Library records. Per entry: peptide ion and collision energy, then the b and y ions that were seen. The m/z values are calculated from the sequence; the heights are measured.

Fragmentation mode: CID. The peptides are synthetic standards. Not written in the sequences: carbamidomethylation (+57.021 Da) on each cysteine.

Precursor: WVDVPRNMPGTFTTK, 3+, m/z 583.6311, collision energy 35
175.108	1	y3^2
248.160	1	y2
286.155	62	b2
299.166	1	y5^2
349.208	1	y3
376.203	27	y7^2
377.206	4	b6^2
401.182	15	b3
434.227	27	b7^2
441.723	2	y8^2
496.277	3	y4
498.745	9	y9^2
500.250	50	b4
548.274	12	b9^2
597.303	4	b5
597.324	4	y5
625.322	206	y11^2
627.308	2	b11^2
654.346	10	y6
674.856	50	y12^2
700.843	1	b12^2
732.369	999	y13^2
751.366	52	b13^2
751.398	52	y7
753.404	6	b6
781.903	122	y14^2
867.447	3	b7
882.439	4	y8
996.482	2	y9
998.488	4	b8
1095.540	1	b9

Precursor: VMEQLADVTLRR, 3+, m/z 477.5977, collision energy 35
166.114	3	y2^2
175.119	7	y1
231.116	106	b2
273.180	5	y4^2
322.714	47	y5^2
331.220	2	y2
360.159	18	b3
380.227	15	y6^2
415.746	92	y7^2
472.288	52	y8^2
488.217	4	b4
536.317	110	y9^2
545.352	2	y4
600.838	999	y10^2
601.301	789	b5
628.837	2	b11^2
644.420	8	y5
666.359	233	y11^2
672.339	4	b6
759.447	1	y6
787.365	7	b7
886.434	1	b8
943.568	1	y8

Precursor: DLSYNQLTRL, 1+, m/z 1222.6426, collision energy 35
389.251	5	y3
479.214	1	b4
502.335	10	y4
593.257	5	b5
630.393	13	y5
721.315	15	b6
744.436	14	y6
834.399	14	b7
907.500	21	y7
935.447	7	b8
994.532	135	y8
1091.548	117	b9
1107.616	999	y9

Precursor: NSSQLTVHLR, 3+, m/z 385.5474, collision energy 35
175.119	121	y1
202.082	176	b2
213.135	140	y3^2
262.669	43	y4^2
288.203	64	y2
289.114	38	b3
313.193	999	y5^2
369.735	283	y6^2
417.173	20	b4
425.262	270	y3
433.764	278	y7^2
434.220	278	b8^2
477.280	814	y8^2
520.796	500	y9^2
524.330	79	y4
530.257	12	b5
625.378	37	y5
631.305	3	b6
738.462	19	y6
866.521	1	y7

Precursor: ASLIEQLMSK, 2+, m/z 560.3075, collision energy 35
159.076	3	b2
234.145	281	y2
272.160	165	b3
365.185	288	y3
368.189	11	y6^2
385.245	256	b4
478.269	172	y4
481.273	467	y8^2
514.287	154	b5
524.789	57	y9^2
606.328	283	y5
642.346	100	b6
735.371	999	y6
755.430	234	b7
848.455	544	y7
886.470	404	b8
961.539	188	y8
973.502	103	b9
1048.571	15	y9

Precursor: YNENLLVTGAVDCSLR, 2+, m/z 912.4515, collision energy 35
278.114	8	b2
288.203	5	y2
375.235	23	y3
407.156	26	b3
439.213	1	y8^2
489.737	4	y9^2
521.199	25	b4
535.266	106	y4
539.271	4	y10^2
634.283	125	b5
650.293	313	y5
652.356	26	y12^2
709.377	7	y13^2
747.367	149	b6
749.361	213	y6
773.898	19	y14^2
820.398	133	y7
846.436	223	b7
877.420	546	y8
947.483	79	b8
978.467	999	y9
1004.505	34	b9
1075.542	80	b10
1077.536	566	y10
1174.610	113	b11
1190.620	353	y11
1289.637	46	b12
1303.704	56	y12
1417.747	34	y13
1449.668	16	b13
1536.700	5	b14
1546.789	12	y14
1649.784	18	b15
1660.832	2	y15

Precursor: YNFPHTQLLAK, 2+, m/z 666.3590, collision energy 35
218.150	26	y2
278.114	307	b2
331.234	25	y3
337.216	1	y6^2
405.745	229	y7^2
425.182	135	b3
444.318	27	y4
444.704	27	b7^2
454.272	129	y8^2
501.246	2	b8^2
522.235	5	b4
527.806	314	y9^2
557.788	3	b9^2
572.377	29	y5
584.827	84	y10^2
593.306	9	b10^2
659.294	27	b5
673.424	57	y6
760.341	22	b6
810.483	85	y7
888.400	16	b7
907.536	999	y8
1001.484	35	b8
1054.604	133	y9
1114.568	86	b9
1168.647	14	y10
1185.605	80	b10

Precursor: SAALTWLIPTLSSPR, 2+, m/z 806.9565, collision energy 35
230.114	2	b3
272.172	10	y2
343.198	14	b4
359.204	57	y3
379.214	1	y7^2
435.756	1	y8^2
444.245	24	b5
446.236	37	y4
492.298	1	y9^2
559.320	12	y5
585.338	16	y10^2
630.325	68	b6
635.861	9	y11^2
660.367	15	y6
692.403	13	y12^2
727.922	11	y13^2
743.409	191	b7
757.420	999	y7
763.440	13	y14^2
856.493	269	b8
870.504	437	y8
953.545	9	b9
983.588	256	y9
1054.593	7	b10
1167.677	25	b11
1169.668	142	y10
1254.709	61	b12
1270.715	79	y11
1341.741	10	b13
1383.799	2	y12
1438.794	2	b14
1454.837	1	y13

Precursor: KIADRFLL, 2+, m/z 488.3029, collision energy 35
242.186	65	b2
245.186	16	y2
292.679	3	b5^2
313.223	16	b3
332.195	1	y5^2
366.214	18	b6^2
367.713	1	y6^2
392.254	8	y3
422.756	464	b7^2
424.255	16	y7^2
428.250	105	b4
548.355	160	y4
584.352	22	b5
663.382	100	y5
731.420	23	b6
734.420	999	y6
844.504	32	b7
847.504	711	y7

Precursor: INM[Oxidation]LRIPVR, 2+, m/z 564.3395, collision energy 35
175.119	350	y1
228.134	82	b2
274.187	24	y2
320.716	48	y5^2
371.240	344	y3
375.170	89	b3
377.258	52	y6^2
379.223	31	b6^2
450.776	140	y7^2
477.284	88	b8^2
484.324	290	y4
507.797	107	y8^2
640.425	44	y5
644.355	148	b5
753.509	37	y6
757.439	335	b6
854.492	17	b7
900.545	50	y7
953.560	999	b8
1014.588	12	y8

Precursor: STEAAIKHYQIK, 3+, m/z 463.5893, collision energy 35
147.113	14	y1
189.087	127	b2
260.197	17	y2
276.163	24	y4^2
318.130	24	b3
344.692	165	y5^2
351.195	22	b7^2
388.255	10	y3
389.167	24	b4
408.740	45	y6^2
419.725	25	b8^2
460.204	6	b5
500.801	89	y8^2
501.256	89	b9^2
536.319	440	y9^2
551.319	62	y4
565.285	25	b10^2
573.288	40	b6
600.840	999	y10^2
621.828	64	b11^2
651.364	150	y11^2
688.378	79	y5
701.383	9	b7
816.473	12	y6
929.557	1	y7